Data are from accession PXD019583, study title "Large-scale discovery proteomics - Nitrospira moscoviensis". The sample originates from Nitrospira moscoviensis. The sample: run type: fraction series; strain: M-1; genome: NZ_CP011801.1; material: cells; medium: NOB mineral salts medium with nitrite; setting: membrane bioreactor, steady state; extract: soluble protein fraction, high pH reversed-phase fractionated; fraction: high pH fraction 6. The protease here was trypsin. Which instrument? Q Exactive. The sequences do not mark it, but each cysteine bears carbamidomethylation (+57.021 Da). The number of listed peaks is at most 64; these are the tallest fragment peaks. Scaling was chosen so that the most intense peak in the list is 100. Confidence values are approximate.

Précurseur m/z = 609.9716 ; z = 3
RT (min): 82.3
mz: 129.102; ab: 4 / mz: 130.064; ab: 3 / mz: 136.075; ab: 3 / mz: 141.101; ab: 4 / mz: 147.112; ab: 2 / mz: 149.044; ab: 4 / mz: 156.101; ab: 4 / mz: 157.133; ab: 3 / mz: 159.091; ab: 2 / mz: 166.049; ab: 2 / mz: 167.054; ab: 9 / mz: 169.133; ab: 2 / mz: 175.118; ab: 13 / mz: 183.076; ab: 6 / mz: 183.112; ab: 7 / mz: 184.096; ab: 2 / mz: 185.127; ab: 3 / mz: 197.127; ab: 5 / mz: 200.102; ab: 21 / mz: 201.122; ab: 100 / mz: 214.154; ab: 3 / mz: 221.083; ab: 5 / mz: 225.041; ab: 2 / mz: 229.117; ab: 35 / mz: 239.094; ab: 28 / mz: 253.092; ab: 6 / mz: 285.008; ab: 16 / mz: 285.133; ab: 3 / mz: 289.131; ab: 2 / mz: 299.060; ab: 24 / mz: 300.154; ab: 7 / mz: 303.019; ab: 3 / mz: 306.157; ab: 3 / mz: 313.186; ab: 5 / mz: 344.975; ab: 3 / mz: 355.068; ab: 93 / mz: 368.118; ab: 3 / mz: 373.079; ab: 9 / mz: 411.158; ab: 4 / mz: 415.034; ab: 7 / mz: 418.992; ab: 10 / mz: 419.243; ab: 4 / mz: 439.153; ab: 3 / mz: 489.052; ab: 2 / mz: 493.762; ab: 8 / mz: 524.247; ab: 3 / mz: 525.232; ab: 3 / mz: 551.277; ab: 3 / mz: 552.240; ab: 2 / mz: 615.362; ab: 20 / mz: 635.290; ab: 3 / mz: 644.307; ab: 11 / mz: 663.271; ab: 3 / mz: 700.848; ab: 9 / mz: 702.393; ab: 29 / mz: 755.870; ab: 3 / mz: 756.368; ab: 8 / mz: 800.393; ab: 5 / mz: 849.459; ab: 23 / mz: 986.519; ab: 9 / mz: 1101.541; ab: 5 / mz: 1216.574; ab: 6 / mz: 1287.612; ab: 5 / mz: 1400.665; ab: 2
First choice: DLAQLADDHFSPVIMR, probability 0.99
PTMs: none; Molecular formula: C80H126N22O25S; Explained intensity: 57%; Backbone bonds with an ion: 13 of 15; Protein match: NAD-dependent epimerase/dehydratase (NITMOv2_3409, A0A0K2GFS2); Residues: 149-164; Species: Nitrospira moscoviensis; Precursor neutral mass: 1826.893 Da
Peak assignments: {"y1": 175.12, "y2": 306.16, "y3": 419.24, "y5": 615.36, "y6": 702.39, "y7": 849.46, "y8": 986.52, "y8²⁺": 493.76, "y9": 1101.54, "y9²⁺": 551.28, "y10": 1216.57, "y11": 1287.61, "y11²⁺": 644.31, "y12²⁺": 700.85, "y14²⁺": 800.39, "b2": 229.12, "b3": 300.15, "y2-NH3": 289.13, "y13-H2O²⁺": 755.87, "y13-NH3²⁺": 756.37, "a2": 201.12, "internal-LA-CO": 157.13, "internal-PV-CO": 169.13, "internal-LA": 185.13, "internal-PV": 197.13, "internal-AQ": 200.10, "internal-DH": 253.09, "internal-HF": 285.13, "internal-LAQ": 313.19, "internal-DDH": 368.12, "internal-ADDH": 439.15}